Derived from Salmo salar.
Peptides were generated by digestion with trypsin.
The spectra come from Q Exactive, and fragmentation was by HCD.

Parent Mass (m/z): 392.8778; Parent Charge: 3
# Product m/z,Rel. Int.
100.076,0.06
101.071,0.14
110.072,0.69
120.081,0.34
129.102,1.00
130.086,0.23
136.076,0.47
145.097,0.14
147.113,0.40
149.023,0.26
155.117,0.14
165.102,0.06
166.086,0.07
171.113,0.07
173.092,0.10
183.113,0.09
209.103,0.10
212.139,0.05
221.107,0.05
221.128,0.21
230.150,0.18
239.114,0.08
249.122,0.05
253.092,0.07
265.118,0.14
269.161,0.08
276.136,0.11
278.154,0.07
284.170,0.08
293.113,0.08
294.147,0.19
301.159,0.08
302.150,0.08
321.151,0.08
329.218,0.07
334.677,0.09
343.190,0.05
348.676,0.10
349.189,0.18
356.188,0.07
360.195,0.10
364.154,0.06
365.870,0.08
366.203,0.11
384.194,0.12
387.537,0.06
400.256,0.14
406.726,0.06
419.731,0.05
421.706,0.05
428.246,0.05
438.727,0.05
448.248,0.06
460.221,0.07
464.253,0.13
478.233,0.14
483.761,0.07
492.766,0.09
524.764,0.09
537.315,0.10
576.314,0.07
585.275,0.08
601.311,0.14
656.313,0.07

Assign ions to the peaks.
immonium Q 101.07, immonium H 110.07, immonium F 120.08, y1-H2O 129.10, y1-NH3 130.09, y1 147.11, b2-NH3 183.11, y2-CH4SO 230.15, y5-CH4SO^2 269.16, y2-H2O 276.14, y2 294.15, y5^2 301.16, y3-CH4SO 329.22, b6-NH3^2 348.68, b7-NH3^2 384.19, y4-CH4SO 400.26, y7-CH4SO^2 406.73, y7^2 438.73, y4 464.25, y9-CH4SO^2 492.77, y9^2 524.76, y5-CH4SO 537.32, b5 576.31, y5 601.31

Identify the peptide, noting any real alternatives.
KATFQHAVM(+15.99)K
Confidence: high, 99%

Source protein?
Albumin 1 (alb1, P21848), residues 200 to 209.